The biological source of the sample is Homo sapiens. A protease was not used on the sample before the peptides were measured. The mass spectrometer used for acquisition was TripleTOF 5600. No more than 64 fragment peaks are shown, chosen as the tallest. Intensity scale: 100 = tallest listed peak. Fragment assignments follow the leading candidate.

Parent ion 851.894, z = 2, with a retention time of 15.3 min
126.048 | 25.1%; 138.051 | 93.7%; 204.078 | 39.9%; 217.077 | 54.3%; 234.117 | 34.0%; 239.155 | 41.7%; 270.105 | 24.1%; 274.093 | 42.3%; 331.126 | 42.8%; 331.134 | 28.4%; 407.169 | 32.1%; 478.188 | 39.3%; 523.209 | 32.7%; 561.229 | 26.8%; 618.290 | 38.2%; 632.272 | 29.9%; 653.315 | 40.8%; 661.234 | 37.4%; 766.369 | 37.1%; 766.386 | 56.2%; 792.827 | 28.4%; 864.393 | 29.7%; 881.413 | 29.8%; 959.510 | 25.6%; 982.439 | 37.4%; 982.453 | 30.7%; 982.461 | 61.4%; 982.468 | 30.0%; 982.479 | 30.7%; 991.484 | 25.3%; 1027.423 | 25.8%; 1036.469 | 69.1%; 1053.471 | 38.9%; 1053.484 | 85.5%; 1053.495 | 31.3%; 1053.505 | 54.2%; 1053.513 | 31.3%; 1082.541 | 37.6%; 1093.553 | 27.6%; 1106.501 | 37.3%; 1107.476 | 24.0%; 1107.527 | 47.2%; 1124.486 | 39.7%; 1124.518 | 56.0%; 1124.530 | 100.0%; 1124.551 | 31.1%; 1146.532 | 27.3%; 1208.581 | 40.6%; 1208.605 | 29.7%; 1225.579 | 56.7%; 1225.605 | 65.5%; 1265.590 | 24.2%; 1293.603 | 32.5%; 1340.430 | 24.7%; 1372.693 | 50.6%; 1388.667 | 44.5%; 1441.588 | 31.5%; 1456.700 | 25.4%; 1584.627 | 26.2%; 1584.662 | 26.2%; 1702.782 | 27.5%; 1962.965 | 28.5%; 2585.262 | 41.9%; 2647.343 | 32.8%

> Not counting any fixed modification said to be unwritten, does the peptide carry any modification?
The answer is no.

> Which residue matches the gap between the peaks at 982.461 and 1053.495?
The observed gap, 71.034, agrees with the residue mass of alanine (A), 71.037.

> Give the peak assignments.
y5 at 653.32, y6 at 766.39, y7 at 881.41, y8 at 982.46, y9 at 1053.50, y10 at 1124.53, y11 at 1225.58, y12 at 1372.69, b2 at 217.08, b3 at 331.13, b4 at 478.19, b12 at 1293.60, b13 at 1456.70, y7-NH3 at 864.39, y9-NH3 at 1036.47, y10-H2O at 1106.50, y10-NH3 at 1107.53, y11-NH3 at 1208.58, b5-H2O at 561.23, b6-H2O at 632.27, parent at 1702.78

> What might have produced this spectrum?
#1 SENFTAATDLSRYNN, almost certain

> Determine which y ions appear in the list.
y5, y6, y7, y8, y9, y10, y11 and y12.

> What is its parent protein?
Tumor necrosis factor receptor superfamily member 19 (TNFRSF19, Q9NS68), residues 366 to 380.